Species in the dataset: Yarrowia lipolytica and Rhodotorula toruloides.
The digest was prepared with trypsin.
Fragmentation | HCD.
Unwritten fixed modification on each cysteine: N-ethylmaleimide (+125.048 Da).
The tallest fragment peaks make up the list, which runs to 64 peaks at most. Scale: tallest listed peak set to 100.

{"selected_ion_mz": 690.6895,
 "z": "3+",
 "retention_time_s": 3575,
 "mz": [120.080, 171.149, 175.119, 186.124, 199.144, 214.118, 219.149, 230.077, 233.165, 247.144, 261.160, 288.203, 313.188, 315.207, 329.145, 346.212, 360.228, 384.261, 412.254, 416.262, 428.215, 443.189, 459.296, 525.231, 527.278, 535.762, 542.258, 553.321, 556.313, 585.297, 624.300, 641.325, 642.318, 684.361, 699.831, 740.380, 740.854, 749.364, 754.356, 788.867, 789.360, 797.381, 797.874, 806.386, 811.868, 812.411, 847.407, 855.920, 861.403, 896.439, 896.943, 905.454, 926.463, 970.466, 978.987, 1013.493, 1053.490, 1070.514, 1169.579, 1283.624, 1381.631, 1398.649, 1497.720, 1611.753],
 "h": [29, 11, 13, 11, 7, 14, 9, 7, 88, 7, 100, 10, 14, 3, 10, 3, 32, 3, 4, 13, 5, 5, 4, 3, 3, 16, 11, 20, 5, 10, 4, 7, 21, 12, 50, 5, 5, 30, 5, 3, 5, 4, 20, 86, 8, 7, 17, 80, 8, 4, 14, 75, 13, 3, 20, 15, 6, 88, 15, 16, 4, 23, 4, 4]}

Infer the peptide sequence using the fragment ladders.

The precursor at m/z 690.6895 with charge 3+ has a neutral mass of 2069.047 Da.

y series from the C-terminal end, starting value H2O + H+ (19.018):
y1 175.119: +156.101 = R
y2 288.203: +113.084 = L/I
y3 416.262: +128.059 = Q
y4 553.321: +137.059 = H
y5 684.361: +131.040 = M
y6 812.411: +128.050 = Q
y7 926.463: +114.052 = N
y8 1013.493: +87.030 = S
y9 1070.514: +57.021 = G
y10 1169.579: +99.065 = V
y11 1283.624: +114.045 = N
y12 1398.649: +115.025 = D
y13 1497.720: +99.071 = V
y14 1611.753: +114.033 = N
Difference between MH+ and the last y ion: 458.30 = unidentified residues

With a proton (1.007) as the starting point, the b ladder from the N-terminus reads:
b2 261.160: +260.153 = a gap, perhaps F + L/I
b3 360.228: +99.068 = V
b4 459.296: +99.068 = V

Reading, N- to C-terminus: <gap 260.153>VVNVDNVGSNQMHQLR (unresolved stretches are given as masses). L stands for leucine or isoleucine, which have the same mass.

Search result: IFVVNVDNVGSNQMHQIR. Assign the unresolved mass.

IF weighs 260.152, for the gap of 260.153.
Calculated mass 2069.048 Da; observed 2069.047 Da.

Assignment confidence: secure
What each peak is: 120.080 = immonium F, 171.149 = VV-CO internal, 175.119 = y1, 186.124 = VN-CO internal, 199.144 = VV internal, 214.118 = VN internal, 219.149 = FV-CO internal, 230.077 = DN internal, 233.165 = a2, 247.144 = FV internal, 261.160 = b2, 288.203 = y2, 313.188 = VVN internal, 329.145 = NVD internal, 346.212 = FVV internal, 360.228 = b3, 412.254 = VVNV internal, 416.262 = y3, 428.215 = VNVD internal, 443.189 = NVDN internal, 459.296 = b4, 535.762 = y9²⁺, 553.321 = y4, 556.313 = b5-NH3, 585.297 = y10²⁺, 642.318 = y11²⁺, 684.361 = y5, 699.831 = y12²⁺, 740.854 = y13-NH3²⁺, 749.364 = y13²⁺, 797.381 = y14-H2O²⁺, 797.874 = y14-NH3²⁺, 806.386 = y14²⁺, 812.411 = y6, 847.407 = y15-NH3²⁺, 855.920 = y15²⁺, 896.943 = y16-NH3²⁺, 905.454 = y16²⁺, 926.463 = y7, 970.466 = y17-NH3²⁺, 978.987 = y17²⁺, 1013.493 = y8, 1053.490 = y9-NH3, 1070.514 = y9, 1169.579 = y10, 1283.624 = y11, 1381.631 = y12-NH3, 1398.649 = y12, 1497.720 = y13, 1611.753 = y14